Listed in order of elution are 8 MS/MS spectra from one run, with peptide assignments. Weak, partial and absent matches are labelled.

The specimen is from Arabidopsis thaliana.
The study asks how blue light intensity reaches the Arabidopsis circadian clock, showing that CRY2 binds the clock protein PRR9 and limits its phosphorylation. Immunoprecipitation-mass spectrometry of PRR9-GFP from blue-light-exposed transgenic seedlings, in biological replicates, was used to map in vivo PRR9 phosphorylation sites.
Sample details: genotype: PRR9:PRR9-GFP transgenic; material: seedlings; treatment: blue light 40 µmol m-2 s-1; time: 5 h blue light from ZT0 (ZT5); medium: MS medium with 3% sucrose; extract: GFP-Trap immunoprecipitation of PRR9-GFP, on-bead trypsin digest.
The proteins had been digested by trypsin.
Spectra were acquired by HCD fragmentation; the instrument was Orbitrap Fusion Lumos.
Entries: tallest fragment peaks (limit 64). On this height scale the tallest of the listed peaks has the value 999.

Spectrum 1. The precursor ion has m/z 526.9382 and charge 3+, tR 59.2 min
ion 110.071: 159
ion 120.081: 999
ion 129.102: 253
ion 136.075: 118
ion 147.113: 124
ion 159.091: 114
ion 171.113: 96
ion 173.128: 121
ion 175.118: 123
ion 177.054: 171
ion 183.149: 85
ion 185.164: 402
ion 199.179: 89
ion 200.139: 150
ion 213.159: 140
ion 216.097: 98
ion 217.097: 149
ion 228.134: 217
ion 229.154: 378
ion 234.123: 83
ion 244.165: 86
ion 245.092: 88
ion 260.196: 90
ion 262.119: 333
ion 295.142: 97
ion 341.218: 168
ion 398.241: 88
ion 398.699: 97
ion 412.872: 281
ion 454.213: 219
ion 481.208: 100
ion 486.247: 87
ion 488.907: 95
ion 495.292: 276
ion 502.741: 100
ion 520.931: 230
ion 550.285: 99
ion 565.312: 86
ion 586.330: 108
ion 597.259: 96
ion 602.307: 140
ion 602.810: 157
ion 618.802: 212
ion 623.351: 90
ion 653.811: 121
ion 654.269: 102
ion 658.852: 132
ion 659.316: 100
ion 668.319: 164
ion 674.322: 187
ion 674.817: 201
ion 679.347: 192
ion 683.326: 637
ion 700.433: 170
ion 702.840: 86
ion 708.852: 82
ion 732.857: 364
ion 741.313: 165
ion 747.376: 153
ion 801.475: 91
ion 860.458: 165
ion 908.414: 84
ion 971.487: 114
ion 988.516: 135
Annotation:
y_1+ +K	147.113
y_2+ +P	244.165
y_3+ +P	341.218
y_3++	171.113
y_4+ +G	398.241
y_5+ +P	495.292
y_7+ +DH	747.376
y_8+ +I	860.458
y_9+ +Q	988.516
y_11++ +SQ	602.307
y_12++ +L	658.852
b_2+ +FN	262.119
y_1-H2O+	129.102
y_9-NH3+	971.487
y_9-NH3++	486.247
y_10-NH3++	550.285
b_2-NH3+	245.092
b_12-NH3++	659.316
a_2+	234.123
precursor-NH3+++	520.931
imm H	110.071
imm F	120.081
y_11++ isotope	602.810
Putative peptide: FNLSQQIDHPGPPK at M+1, fairly confident, 90%

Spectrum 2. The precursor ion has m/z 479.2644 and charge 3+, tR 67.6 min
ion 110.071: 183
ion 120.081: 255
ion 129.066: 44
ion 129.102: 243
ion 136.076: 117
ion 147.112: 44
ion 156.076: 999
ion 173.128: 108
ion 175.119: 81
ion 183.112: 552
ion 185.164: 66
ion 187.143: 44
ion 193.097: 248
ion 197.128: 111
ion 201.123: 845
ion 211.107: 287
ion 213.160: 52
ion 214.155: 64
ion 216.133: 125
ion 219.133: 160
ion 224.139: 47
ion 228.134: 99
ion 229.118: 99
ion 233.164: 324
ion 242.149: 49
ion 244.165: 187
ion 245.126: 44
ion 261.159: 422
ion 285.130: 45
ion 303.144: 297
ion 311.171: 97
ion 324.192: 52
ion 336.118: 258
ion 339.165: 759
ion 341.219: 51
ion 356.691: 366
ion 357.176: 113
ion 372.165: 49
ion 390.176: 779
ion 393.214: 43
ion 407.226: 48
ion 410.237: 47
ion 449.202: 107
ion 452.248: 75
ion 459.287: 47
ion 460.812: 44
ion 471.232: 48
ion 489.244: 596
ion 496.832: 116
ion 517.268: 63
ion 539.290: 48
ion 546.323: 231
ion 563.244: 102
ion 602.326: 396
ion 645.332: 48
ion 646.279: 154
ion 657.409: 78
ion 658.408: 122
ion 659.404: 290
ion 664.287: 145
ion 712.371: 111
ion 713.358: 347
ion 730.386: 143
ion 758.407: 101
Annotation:
y_1+ +K	147.112
y_2+ +P	244.165
y_4+ +SK	459.287
y_5+ +S	546.323
y_6+ +I	659.404
b_2+ +[Carbamidomethyl]-YD	336.118
b_3+ +L	449.202
b_4+ +N	563.244
b_5+ +T	664.287
b_11++	645.332
y_1-H2O+	129.102
b_5-H2O+	646.279
a_1+	193.097
imm Y	136.076
Putative peptide: [Carbamidomethyl]-YDLNTIISSKPK, leaning, 70%

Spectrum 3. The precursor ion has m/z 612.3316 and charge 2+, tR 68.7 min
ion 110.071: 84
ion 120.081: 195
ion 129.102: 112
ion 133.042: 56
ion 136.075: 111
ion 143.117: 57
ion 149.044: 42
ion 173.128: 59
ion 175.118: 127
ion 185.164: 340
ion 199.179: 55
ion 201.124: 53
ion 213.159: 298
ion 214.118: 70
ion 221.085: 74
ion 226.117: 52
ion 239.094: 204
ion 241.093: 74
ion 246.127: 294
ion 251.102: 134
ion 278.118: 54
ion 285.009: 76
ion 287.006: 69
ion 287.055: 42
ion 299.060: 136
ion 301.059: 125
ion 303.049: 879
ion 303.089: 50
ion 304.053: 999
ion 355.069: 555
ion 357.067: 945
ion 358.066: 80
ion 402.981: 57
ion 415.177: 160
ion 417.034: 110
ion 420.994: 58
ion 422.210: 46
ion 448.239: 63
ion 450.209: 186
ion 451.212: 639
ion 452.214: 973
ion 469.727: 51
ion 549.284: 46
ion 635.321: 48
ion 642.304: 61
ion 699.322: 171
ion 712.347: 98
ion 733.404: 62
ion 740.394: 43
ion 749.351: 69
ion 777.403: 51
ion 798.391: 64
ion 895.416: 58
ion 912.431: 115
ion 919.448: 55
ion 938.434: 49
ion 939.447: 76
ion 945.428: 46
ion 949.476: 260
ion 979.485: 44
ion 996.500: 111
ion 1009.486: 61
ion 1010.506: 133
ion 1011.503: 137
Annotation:
y_2+ +C[Carbamidomethyl]V	278.118
y_3+ +H	415.177
y_6+ +GGI	642.304
y_7+ +G	699.322
y_8+ +V	798.391
y_9+ +N	912.431
y_10+ +V	1011.503
b_2+ +VL	213.159
y_9-NH3+	895.416
a_2+	185.164
imm H	110.071
imm C(cam)	133.042
Putative peptide: VLVNVGGGIHC[Carbamidomethyl]V, fairly confident, 90%

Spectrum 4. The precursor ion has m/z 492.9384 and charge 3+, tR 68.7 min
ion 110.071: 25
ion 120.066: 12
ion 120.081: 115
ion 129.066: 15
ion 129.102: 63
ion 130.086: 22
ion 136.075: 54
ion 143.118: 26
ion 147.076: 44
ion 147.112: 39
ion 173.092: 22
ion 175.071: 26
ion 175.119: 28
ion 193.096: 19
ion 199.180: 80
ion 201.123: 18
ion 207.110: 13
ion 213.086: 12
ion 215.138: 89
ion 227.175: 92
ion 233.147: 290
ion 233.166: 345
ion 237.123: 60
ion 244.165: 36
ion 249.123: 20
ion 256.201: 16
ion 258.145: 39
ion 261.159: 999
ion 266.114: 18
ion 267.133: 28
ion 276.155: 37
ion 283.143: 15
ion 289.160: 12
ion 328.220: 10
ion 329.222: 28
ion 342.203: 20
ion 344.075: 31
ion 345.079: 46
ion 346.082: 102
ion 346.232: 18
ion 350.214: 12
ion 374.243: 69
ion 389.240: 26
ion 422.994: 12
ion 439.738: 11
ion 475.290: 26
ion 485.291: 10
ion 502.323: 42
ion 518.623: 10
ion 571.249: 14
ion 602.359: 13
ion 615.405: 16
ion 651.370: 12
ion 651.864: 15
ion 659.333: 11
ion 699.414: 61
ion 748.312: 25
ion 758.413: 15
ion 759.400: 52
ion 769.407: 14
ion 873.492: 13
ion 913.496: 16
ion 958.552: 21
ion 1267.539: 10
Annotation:
y_1+ +K	147.112
y_2+ +E	276.155
y_3+ +L	389.240
y_4+ +L	502.323
y_5+ +L	615.405
y_8+ +DDL	958.552
y_12++	651.370
b_2+ +SS	175.071
b_8+	748.312
y_1-H2O+	129.102
y_1-NH3+	130.086
y_2-H2O+	258.145
y_4-NH3+	485.291
a_2+	147.076
Putative peptide: SSGSAKDDLLLLEK at M+1, fairly confident, 90%

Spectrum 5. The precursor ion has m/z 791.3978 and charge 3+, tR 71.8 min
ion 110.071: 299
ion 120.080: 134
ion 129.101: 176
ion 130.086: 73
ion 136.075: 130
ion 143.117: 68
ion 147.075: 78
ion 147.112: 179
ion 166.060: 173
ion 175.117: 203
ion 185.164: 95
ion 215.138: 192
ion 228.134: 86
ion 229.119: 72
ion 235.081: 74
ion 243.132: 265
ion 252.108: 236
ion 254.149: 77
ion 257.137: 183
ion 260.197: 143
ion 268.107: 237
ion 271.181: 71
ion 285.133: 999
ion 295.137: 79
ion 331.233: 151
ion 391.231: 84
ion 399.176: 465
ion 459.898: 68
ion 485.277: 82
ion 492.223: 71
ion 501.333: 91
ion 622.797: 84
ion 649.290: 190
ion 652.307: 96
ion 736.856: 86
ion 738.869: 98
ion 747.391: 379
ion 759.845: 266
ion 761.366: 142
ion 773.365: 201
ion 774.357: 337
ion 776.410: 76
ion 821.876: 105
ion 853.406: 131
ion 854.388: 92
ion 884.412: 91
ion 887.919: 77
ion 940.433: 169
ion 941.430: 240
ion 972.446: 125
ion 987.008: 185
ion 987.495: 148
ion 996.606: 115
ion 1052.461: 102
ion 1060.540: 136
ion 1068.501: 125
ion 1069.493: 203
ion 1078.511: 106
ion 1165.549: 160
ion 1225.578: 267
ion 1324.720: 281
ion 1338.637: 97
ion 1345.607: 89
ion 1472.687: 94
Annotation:
y_1+ +K	147.112
y_2+ +I	260.197
y_3+ +A	331.233
y_5+ +AV	501.333
y_10+	996.606
y_13+ +PAC[Carbamidomethyl]	1324.720
y_19++	987.008
b_2+ +FH	285.133
b_3+ +N	399.176
b_15++	821.876
y_1-H2O+	129.101
y_1-NH3+	130.086
a_2+	257.137
int. PGV	254.149
int. PGVEEH	649.290
imm H	110.071
imm F	120.080
Putative peptide: FHNPGVEEHPAC[Carbamidomethyl]GPLIDAVAIK at M+1, fairly confident, 90%

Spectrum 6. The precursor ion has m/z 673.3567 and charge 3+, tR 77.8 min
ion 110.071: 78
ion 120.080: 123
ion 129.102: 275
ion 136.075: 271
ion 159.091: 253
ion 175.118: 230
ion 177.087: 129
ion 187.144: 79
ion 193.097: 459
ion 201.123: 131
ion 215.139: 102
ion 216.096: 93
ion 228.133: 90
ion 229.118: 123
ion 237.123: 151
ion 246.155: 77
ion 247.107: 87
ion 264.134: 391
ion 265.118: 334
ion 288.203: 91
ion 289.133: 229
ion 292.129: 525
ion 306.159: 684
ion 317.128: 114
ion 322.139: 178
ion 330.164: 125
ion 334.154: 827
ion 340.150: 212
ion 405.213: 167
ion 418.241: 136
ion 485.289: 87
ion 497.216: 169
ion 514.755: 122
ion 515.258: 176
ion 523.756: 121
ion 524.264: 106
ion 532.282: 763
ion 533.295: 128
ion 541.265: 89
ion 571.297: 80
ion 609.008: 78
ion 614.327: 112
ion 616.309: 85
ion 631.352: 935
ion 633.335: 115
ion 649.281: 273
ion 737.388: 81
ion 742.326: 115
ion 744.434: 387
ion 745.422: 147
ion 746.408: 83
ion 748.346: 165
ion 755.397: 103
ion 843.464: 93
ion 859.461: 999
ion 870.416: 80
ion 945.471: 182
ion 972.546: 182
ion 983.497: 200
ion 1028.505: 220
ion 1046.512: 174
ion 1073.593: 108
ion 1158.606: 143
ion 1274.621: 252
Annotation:
y_1+ +R	175.118
y_2+ +A	246.155
y_4+ +TA	418.241
y_5+ +N	532.282
y_6+ +V	631.352
y_7+ +I	744.434
y_8+ +D	859.461
y_9+ +L	972.546
y_10+ +T	1073.593
b_2+ +[Carbamidomethyl]-YA	292.129
b_3+ +L	405.213
b_8+	945.471
b_9+ +T	1046.512
b_9++	523.756
b_11+ +LD	1274.621
y_5-NH3+	515.258
y_6-NH3+	614.327
b_9-H2O+	1028.505
b_9-H2O++	514.755
b_10-H2O++	571.297
a_1+	193.097
a_2+	264.134
int. TL-CO	187.144
int. LD-CO	201.123
int. TL	215.139
int. NT	216.096
int. LD	229.118
int. TLD	330.164
imm Y	136.075
Putative peptide: [Carbamidomethyl]-YALKPDAETLDIVNTAAR, leaning, 70%

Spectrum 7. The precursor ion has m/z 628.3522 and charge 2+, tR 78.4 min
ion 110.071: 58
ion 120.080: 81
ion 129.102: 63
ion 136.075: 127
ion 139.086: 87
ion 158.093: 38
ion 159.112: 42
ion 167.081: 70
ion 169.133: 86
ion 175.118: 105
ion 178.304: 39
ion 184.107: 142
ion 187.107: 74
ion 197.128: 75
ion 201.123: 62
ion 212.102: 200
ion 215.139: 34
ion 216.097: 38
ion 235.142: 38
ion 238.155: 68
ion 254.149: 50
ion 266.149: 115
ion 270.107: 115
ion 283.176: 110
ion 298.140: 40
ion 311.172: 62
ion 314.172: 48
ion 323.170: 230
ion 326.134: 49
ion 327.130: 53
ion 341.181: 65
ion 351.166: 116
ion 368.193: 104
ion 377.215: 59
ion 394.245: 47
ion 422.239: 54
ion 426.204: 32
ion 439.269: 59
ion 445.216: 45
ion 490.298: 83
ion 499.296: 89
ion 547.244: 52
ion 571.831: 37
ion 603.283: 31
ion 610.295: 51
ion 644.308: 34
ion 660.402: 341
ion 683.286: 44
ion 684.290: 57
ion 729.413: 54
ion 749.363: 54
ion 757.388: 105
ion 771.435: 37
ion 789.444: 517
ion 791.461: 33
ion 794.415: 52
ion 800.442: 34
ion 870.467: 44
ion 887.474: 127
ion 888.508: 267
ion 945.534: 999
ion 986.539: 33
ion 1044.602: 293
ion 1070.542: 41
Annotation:
y_1+ +R	175.118
y_3+ +TT	377.215
y_4+ +L	490.298
y_6+ +GL	660.402
y_7+ +E	789.444
y_8+ +V	888.508
y_9+ +G	945.534
y_10+ +V	1044.602
b_2+ +[Carbamidomethyl]-GP	212.102
b_3+ +V	311.172
b_4+ +G	368.193
y_1-NH3+	158.093
y_7-H2O+	771.435
a_2+	184.107
a_3+	283.176
int. PV-CO	169.133
int. PV	197.128
int. LT	215.139
int. PVG	254.149
Putative peptide: [Carbamidomethyl]-GPVGVEGLLTTR, leaning, 70%

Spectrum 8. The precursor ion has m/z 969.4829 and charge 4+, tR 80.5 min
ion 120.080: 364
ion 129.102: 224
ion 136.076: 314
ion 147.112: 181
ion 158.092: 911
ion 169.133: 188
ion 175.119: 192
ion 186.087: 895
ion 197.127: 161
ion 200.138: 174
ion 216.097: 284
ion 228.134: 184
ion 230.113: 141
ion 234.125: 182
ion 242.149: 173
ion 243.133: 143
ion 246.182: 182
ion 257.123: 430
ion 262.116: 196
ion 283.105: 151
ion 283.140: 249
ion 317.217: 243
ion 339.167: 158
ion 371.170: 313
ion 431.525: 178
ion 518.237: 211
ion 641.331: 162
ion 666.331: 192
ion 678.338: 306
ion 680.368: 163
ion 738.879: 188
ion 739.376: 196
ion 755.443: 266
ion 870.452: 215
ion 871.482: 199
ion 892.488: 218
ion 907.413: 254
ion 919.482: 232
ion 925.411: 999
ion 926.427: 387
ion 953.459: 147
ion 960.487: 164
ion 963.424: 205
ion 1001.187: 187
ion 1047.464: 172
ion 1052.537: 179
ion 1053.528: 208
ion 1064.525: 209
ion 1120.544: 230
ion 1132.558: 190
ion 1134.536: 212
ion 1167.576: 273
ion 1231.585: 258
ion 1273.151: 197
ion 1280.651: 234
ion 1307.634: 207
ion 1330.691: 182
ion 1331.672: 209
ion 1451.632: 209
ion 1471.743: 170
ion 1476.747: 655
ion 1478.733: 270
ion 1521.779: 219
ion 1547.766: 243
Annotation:
y_1+ +K	147.112
y_2+ +V	246.182
y_3+ +A	317.217
y_7+	755.443
y_8+ +H	892.488
y_9+ +C[Carbamidomethyl]	1052.537
y_10+ +D	1167.576
y_11+ +L	1280.651
y_13+ +PV	1476.747
y_13++	738.879
y_27++	1471.743
b_2+ +[Carbamidomethyl]-GA	186.087
b_3+ +A	257.123
b_4+ +N	371.170
b_5+ +F	518.237
y_1-H2O+	129.102
b_18-NH3++	960.487
a_2+	158.092
int. PGQ	283.140
imm F	120.080
imm Y	136.076
y_13++ isotope	739.376
Putative peptide: [Carbamidomethyl]-GAANFTSQVIIMNHPGQIGNGYAPVLDC[Carbamidomethyl]HTSHIAVK, tentative, 40%